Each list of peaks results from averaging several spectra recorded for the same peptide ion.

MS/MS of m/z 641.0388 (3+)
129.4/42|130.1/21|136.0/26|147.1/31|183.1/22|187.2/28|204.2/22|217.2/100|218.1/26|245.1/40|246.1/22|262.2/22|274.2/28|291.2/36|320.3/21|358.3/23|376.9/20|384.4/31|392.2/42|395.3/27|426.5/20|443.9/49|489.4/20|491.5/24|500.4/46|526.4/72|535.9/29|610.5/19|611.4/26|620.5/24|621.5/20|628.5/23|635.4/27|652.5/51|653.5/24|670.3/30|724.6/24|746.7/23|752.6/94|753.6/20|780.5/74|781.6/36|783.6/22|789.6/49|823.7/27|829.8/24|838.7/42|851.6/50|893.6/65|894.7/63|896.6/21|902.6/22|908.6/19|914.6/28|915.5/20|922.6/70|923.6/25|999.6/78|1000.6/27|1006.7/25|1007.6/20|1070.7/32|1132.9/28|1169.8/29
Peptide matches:
1. RIQQLIVAPLHYVQDK | almost certain, 99%
PTMs: none; Molecular formula: C88H145N25O23; Explained intensity: 46%; Residues the ladder does not order: R1-I2, V13-Q14
Fragment ions: {"b2++": 136.0, "y1": 147.1, "y2": 262.2, "b5++": 320.3, "b6++": 376.9, "y6++": 395.3, "b7++": 426.5, "y4": 489.4, "y8-H2O++": 491.5, "y8++": 500.4, "b4": 526.4, "y9++": 535.9, "y5": 652.5, "y5 13C": 653.5, "a6": 724.6, "b6": 752.6, "b6 13C": 753.6, "y6": 789.6, "a7": 823.7, "b7": 851.6, "y7": 902.6, "b8": 922.6, "b8 13C": 923.6, "y8": 999.6, "y8 13C": 1000.6, "y9": 1070.7, "b10": 1132.9, "y10": 1169.8}

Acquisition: The biological source of the sample is Zea mays. The method of fragmentation was HCD. Fragment masses are of low resolution, good to about 0.5 m/z.